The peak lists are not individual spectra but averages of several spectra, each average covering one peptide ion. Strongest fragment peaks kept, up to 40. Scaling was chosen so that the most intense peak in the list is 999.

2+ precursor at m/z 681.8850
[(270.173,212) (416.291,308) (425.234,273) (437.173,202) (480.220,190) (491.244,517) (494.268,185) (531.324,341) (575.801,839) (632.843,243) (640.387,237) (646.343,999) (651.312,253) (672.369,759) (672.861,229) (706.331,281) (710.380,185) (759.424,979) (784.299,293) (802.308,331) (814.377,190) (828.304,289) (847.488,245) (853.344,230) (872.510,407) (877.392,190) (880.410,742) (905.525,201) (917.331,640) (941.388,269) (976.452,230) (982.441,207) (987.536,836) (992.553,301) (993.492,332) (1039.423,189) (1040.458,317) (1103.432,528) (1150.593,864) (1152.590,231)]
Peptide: VIYDLIDDLRK
Match confidence: 0.99
PTMs: none; Chemical formula: C62H103N15O19; Calculated mass: 1361.7555 Da; Intensity explained: 43%
Fragment assignments: y3 = 416.291 | b4 = 491.244 | y8++ = 494.268 | y4 = 531.324 | y9++ = 575.801 | y5 = 646.343 | parent-H2O++ = 672.861 | y6 = 759.424 | y7 = 872.510 | y8 = 987.536 | y9 = 1150.593

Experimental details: Taxon: Zea mays. MS/MS fragmentation: CID.